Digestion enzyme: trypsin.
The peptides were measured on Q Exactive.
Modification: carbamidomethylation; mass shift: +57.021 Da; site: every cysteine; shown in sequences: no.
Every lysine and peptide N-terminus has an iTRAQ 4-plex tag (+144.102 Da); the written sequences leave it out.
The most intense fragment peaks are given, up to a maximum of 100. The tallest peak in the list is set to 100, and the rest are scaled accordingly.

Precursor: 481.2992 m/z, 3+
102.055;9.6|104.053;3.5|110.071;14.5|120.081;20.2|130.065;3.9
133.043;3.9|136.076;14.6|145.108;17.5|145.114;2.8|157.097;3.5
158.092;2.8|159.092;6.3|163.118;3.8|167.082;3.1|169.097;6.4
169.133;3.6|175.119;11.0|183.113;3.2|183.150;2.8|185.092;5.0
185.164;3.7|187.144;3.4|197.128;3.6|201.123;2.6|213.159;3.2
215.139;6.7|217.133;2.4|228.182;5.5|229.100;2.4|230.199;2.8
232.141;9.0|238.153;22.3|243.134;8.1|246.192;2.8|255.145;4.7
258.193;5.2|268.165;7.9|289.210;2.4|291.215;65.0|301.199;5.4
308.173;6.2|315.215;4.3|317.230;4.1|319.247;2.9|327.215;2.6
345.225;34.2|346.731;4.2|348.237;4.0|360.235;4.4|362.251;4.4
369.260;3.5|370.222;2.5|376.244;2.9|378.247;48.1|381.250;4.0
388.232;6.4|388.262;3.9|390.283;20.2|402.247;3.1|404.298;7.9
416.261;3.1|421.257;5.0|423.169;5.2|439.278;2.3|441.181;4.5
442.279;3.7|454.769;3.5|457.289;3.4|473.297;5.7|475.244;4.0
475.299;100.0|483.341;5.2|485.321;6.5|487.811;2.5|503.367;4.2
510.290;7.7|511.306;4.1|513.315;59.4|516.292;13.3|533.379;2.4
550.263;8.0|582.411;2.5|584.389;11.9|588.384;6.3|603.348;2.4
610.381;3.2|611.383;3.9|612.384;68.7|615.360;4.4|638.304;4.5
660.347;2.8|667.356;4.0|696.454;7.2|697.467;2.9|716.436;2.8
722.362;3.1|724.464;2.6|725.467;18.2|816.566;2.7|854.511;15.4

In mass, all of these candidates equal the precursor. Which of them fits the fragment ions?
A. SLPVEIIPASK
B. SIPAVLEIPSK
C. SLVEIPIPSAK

Option B: SIPAVLEIPSK.

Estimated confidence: confident, 99%
Peak annotations:
y1 291.22
y2 378.25
y3 475.30
y3++ 238.15
y4 588.38
b1 232.14
b2 345.23
b3 442.28
b4 513.32
b5 612.38
b6 725.47
b7 854.51
y2-H2O 360.24
y3-H2O 457.29
b2-H2O 327.22
a2 317.23
a4 485.32
a5 584.39
internal PS-CO 157.10
internal PS-H2O 167.08
internal PA 169.10
internal PS 185.09
internal VL-CO 185.16
internal VL 213.16
internal LE-CO 215.14
internal LE 243.13
internal PAV 268.17
internal IPAV 381.25
internal PAVLE 510.29
immonium E 102.06
cleaved tag 145.11